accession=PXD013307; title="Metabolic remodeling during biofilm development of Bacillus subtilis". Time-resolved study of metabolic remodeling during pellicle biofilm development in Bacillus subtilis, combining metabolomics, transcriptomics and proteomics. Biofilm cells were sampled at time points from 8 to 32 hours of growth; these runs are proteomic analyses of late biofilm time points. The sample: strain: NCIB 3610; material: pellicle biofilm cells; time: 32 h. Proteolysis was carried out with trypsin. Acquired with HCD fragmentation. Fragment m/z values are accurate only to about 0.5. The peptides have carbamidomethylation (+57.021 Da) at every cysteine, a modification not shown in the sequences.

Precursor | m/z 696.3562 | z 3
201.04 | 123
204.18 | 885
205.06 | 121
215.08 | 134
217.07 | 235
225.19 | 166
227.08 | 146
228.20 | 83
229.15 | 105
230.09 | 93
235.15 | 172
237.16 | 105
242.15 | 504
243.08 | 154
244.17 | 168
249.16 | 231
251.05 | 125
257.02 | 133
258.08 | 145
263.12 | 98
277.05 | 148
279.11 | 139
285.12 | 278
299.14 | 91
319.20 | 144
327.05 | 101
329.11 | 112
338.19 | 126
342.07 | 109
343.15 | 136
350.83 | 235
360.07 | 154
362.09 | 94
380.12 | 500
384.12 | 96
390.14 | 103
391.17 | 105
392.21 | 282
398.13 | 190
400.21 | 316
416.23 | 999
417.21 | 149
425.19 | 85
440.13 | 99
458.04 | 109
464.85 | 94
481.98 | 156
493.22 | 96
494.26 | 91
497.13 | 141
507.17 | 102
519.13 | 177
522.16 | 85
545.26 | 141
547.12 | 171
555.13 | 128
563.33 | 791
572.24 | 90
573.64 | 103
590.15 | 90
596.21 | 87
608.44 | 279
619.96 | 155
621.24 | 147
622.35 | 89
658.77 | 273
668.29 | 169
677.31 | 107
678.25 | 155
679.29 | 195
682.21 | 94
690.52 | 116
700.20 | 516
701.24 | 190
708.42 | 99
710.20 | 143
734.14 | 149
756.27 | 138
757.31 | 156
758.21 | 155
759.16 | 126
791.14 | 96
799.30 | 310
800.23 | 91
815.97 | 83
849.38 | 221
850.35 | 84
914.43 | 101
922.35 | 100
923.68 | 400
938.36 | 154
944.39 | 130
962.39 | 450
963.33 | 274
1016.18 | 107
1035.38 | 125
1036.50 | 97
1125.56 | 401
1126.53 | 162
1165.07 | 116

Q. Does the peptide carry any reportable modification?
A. No.

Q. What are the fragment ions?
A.
204.18  y2
242.15  b2
319.20  y3
343.15  b3
400.21  y7^2+
416.23  y4
417.21  y4 M+1
481.98  y8^2+ or b8^2+
619.96  y10^2+
621.24  b5
677.31  y11^2+
690.52  precursor-H2O^3+
700.20  y6
701.24  y6 M+1
734.14  y12^2+ or b6
799.30  y7
800.23  y7 M+1
849.38  b7
850.35  b7 M+1
923.68  y15^2+
962.39  y8 or b8
1125.56  y9 or b9

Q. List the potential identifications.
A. LKTDYIDLYYVHFPDGK
Estimated probability: 99%

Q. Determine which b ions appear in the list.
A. b2, b3, b5 and b7.

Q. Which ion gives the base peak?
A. At m/z 416.23 the ion is y4, which denotes the last 4 residues (PDGK), charge 1+.